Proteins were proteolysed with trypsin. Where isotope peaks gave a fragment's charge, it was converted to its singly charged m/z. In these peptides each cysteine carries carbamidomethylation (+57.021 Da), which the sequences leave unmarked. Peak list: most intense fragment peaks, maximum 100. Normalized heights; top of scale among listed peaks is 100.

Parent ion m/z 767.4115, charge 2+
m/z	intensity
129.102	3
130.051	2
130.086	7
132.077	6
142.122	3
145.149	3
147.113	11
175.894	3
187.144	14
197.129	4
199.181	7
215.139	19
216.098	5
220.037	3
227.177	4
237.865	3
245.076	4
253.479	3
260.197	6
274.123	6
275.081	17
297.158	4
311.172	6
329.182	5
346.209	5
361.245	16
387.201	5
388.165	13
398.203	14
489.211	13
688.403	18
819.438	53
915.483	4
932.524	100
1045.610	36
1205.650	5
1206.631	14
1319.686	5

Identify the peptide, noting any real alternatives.
LTNCILMNNVTIK (confidence 99%)

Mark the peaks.
147.113 is y1+; 260.197 is y2+; 361.245 is y3+; 688.403 is y6+; 819.438 is y7+; 932.524 is y8+; 1045.610 is y9+; 1205.650 is y10+; 1319.686 is y11+; 215.139 is b2+; 329.182 is b3+; 489.211 is b4+; 129.102 is y1-H2O+; 130.086 is y1-NH3+; 197.129 is b2-H2O+; 311.172 is b3-H2O+; 187.144 is a2+; 199.181 is IL-CO internal; 216.098 is TN internal; 227.177 is IL internal; 274.123 is CI internal; 275.081 is NC internal; 388.165 is NCI internal

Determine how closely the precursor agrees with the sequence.
The error is +1.9 ppm relative to the theoretical m/z of 767.4100.

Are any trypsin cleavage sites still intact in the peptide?
None.

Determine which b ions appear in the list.
b2, b3 and b4.